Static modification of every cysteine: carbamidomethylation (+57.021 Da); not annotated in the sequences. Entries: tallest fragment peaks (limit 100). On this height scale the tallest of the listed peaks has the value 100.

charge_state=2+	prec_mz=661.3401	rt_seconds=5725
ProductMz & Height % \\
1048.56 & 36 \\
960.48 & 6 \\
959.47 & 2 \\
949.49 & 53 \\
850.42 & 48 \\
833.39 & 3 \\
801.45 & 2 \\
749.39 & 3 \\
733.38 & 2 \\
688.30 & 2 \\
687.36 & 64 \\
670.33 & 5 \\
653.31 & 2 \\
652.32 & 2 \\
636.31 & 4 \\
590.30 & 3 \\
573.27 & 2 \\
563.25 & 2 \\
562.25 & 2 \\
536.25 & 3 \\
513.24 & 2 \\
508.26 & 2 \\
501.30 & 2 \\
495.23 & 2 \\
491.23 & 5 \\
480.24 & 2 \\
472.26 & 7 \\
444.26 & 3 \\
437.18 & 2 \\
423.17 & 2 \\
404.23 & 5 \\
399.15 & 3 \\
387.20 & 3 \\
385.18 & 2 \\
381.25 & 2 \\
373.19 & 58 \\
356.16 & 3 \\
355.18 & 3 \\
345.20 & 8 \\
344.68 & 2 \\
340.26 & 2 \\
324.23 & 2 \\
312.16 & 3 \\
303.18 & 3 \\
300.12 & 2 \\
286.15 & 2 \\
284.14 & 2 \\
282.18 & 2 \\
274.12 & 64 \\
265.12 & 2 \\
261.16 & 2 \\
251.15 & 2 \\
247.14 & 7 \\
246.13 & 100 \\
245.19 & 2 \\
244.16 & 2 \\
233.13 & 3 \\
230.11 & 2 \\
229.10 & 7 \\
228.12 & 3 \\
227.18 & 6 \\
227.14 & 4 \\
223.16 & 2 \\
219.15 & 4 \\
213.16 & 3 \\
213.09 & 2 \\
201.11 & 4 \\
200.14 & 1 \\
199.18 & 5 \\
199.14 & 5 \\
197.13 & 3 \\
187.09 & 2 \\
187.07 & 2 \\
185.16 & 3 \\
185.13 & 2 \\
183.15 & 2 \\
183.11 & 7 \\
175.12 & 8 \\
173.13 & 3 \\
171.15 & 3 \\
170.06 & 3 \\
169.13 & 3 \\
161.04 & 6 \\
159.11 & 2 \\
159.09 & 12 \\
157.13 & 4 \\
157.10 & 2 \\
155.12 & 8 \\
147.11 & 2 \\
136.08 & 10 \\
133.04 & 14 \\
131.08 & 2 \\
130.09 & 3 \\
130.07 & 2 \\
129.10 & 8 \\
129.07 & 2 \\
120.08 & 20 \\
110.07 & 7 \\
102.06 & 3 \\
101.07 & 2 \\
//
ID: CLVVYPWTQR
How sure: 99%
PTMs: only the fixed ones; Chemical formula: C61H92N16O15S; Theoretical neutral mass: 1320.6649 Da; Mass error: +0.6 ppm; Explained intensity: 71%; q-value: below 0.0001; Residues the ladder does not order: C1-L2
Assignments: 175.12 is y1 | 303.18 is y2 | 404.23 is y3 | 590.30 is y4 | 687.36 is y5 | 850.42 is y6 | 949.49 is y7 | 1048.56 is y8 | 274.12 is b2 | 373.19 is b3 | 472.26 is b4 | 286.15 is y2-NH3 | 387.20 is y3-NH3 | 573.27 is y4-NH3 | 670.33 is y5-NH3 | 833.39 is y6-NH3 | 355.18 is b3-H2O | 133.04 is a1 | 246.13 is a2 | 345.20 is a3 | 444.26 is a4 | 171.15 is int. VV-CO | 185.16 is int. LV-CO | 199.14 is int. VV | 213.16 is int. LV | 230.11 is int. TQ | 284.14 is int. PW | 385.18 is int. PWT | 513.24 is int. PWTQ | 101.07 is Imm-Q | 136.08 is Imm-Y | 159.09 is Imm-W

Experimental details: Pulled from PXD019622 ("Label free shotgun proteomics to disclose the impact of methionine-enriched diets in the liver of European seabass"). The sample was sourced from Dicentrarchus labrax. Sample conditions: material: liver; time: 85 days of feeding. Proteins were cut into peptides with trypsin. Instrument of acquisition: Q Exactive.